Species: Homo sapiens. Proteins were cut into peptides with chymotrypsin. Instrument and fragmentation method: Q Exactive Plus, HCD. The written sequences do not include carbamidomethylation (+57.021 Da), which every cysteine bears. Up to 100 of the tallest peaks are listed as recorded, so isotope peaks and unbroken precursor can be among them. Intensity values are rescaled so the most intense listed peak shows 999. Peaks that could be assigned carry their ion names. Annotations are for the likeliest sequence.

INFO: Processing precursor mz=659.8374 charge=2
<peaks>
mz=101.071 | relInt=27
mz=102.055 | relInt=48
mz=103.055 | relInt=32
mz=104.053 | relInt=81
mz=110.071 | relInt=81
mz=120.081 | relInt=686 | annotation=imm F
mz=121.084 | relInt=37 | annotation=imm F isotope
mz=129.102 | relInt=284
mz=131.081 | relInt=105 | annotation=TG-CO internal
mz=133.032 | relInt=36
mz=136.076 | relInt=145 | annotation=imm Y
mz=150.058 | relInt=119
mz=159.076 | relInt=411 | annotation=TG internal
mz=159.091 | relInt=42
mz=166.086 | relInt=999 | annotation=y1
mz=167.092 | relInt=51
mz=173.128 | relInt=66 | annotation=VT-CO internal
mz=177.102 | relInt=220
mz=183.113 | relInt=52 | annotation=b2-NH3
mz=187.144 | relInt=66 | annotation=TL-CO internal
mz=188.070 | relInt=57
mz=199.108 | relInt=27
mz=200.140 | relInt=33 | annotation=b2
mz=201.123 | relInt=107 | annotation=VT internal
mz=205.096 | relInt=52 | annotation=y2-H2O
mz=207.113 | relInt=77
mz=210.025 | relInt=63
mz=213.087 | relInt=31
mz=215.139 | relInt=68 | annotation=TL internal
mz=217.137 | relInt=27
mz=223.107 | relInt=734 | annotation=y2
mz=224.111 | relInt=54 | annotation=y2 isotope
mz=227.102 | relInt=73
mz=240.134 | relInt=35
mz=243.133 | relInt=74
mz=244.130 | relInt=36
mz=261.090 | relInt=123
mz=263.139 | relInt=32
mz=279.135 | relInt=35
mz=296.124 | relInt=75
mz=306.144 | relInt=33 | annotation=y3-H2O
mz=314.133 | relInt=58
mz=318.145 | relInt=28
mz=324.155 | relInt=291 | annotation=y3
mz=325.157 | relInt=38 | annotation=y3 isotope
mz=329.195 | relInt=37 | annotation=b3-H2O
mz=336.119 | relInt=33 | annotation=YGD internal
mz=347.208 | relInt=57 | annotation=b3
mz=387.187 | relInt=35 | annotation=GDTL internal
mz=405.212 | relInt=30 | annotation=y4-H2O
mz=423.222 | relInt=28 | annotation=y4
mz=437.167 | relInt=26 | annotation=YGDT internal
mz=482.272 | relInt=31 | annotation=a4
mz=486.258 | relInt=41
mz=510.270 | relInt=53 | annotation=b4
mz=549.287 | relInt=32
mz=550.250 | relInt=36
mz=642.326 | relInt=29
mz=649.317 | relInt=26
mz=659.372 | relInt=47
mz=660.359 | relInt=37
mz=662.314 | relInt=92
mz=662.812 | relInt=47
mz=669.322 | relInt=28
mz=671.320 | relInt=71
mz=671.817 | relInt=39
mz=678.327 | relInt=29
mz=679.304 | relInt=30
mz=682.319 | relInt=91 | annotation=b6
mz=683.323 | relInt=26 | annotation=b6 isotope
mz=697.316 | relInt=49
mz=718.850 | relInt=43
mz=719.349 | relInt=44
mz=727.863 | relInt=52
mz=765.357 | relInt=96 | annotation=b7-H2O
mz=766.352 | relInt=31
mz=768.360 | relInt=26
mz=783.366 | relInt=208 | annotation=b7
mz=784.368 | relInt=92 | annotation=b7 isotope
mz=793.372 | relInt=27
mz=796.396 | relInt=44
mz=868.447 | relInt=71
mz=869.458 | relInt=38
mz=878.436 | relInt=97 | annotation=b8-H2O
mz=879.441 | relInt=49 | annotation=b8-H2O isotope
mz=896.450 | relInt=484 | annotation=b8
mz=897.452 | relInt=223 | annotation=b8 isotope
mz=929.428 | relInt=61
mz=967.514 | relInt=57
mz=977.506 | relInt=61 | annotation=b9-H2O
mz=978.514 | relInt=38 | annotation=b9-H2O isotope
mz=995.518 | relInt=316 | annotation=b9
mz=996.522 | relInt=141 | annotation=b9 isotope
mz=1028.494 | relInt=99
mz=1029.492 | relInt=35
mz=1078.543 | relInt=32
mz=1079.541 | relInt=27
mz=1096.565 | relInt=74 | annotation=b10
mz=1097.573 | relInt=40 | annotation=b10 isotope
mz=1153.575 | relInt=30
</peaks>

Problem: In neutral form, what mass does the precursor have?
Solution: The expression (m/z − 1.00728) × 2 evaluates to 1317.660 Da.

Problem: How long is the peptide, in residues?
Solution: 12 residues in total.

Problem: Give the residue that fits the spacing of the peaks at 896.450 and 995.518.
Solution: A gap of 99.068 fits valine (V), residue mass 99.068.

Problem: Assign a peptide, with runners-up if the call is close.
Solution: KAFYGDTLVTGF
Match confidence: secure

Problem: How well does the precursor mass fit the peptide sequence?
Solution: Expected m/z 659.8375; deviation -0.2 ppm.

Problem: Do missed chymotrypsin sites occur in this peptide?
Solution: 3 missed: after F3, Y4 and L8.

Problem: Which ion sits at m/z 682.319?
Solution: The ion observed at m/z 682.319 is b6. It represents the first 6 residues (KAFYGD), charge 1+.

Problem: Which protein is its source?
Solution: Methylcrotonoyl-CoA carboxylase beta chain, mitochondrial (MCCC2, Q9HCC0), residues 348 to 359.